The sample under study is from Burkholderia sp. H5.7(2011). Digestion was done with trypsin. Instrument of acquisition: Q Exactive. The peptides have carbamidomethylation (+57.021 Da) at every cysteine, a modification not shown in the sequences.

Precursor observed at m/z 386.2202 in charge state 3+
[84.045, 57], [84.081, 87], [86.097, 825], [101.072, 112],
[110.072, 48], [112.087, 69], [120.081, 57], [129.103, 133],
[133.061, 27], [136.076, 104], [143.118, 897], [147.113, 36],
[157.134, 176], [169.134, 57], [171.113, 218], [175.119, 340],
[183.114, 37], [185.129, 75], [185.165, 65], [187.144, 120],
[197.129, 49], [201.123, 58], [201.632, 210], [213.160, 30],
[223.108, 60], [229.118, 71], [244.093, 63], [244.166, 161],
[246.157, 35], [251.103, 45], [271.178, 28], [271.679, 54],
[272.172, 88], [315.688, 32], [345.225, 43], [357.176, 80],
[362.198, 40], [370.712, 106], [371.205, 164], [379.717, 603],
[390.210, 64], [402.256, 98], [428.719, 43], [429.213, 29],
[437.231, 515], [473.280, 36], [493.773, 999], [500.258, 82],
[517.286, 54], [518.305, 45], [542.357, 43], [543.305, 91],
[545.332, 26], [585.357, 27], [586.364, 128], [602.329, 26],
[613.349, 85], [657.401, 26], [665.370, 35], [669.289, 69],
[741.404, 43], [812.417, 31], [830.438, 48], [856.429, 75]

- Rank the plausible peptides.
  - AVIDQLDARR - 0.99

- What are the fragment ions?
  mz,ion
493.773,y8^2+
143.118,a2
86.097,immonium L/I
379.717,y6^2+
437.231,y7^2+
175.119,y1
171.113,b2
201.632,y3^2+
371.205,y6-17^2+
101.072,immonium Q
370.712,y6-18^2+
402.256,y3
543.305,y9^2+
500.258,y4-17
357.176,internal IDQ
856.429,y7-17
229.118,internal ID
112.087,immonium R-17
185.165,internal VI-28
244.093,internal DQ
201.123,internal ID-28
84.045,immonium Q-17
517.286,y4
741.404,y6-17
428.719,y7-17^2+
315.688,y5^2+
213.160,internal VI

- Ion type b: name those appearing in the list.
  b2.

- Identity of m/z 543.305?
  The ion y9^2+ gives the peak at m/z 543.305; it corresponds to the last 9 residues (VIDQLDARR), charge 2+.